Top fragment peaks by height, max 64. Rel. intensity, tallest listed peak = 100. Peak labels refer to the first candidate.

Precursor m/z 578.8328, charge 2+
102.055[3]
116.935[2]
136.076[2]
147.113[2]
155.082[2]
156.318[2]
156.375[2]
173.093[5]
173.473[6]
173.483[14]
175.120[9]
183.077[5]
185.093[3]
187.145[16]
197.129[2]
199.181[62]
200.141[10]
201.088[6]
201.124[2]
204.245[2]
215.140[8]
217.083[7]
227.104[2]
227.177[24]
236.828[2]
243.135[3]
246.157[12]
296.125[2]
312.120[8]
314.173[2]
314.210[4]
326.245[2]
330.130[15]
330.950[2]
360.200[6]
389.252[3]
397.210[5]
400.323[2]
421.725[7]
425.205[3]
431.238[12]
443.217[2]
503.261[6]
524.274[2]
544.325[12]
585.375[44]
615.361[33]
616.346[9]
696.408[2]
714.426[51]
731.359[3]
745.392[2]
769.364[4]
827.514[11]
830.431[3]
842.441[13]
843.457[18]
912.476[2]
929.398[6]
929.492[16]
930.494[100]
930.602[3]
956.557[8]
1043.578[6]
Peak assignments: [(102.055, "imm(E)"), (175.120, "y1"), (187.145, "internal-TL-CO"), (197.129, "internal-PV"), (199.181, "a2"), (201.124, "internal-LS"), (215.140, "internal-TL"), (217.083, "internal-SE"), (227.104, "internal-EP"), (227.177, "b2"), (314.210, "b3"), (389.252, "y3"), (585.375, "y5"), (696.408, "y6-H2O"), (843.457, "y7"), (912.476, "y8-H2O"), (930.494, "y8"), (1043.578, "y9")]
Matches:
1. LLSEEPVTLR [near certain, 99%]
Elemental formula: C51H89N13O17
Monoisotopic mass: 1155.6499 Da
Explained intensity: 49%
From protein: RNA polymerase sigma factor (DVU_1584, Q72BQ0)
Location: 305-314
Neutral mass: 1155.651 Da
Apparently also in the isolation window: EAEIVALAGQR, charge 2, m/z 578.82; its peaks: b2 201.088, b3 330.130, y3 360.200, y4 431.238, b4 443.217, y5 544.325, y6 615.361, y7 714.426, y8 827.514, y9 956.557

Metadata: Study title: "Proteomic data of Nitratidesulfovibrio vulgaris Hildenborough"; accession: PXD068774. Taxonomy: Nitratidesulfovibrio vulgaris str. Hildenborough. Sample conditions: strain: Hildenborough DSM 644; material: whole cell pellet; treatment: no sulfamethoxazole; dose: 0 µM; medium: hydrogen, acetate, sulfate; time: day 31, late stationary phase; extract: tryptic digest of crude extract. The proteins underwent trypsin digestion. Instrument: Orbitrap Fusion, HCD.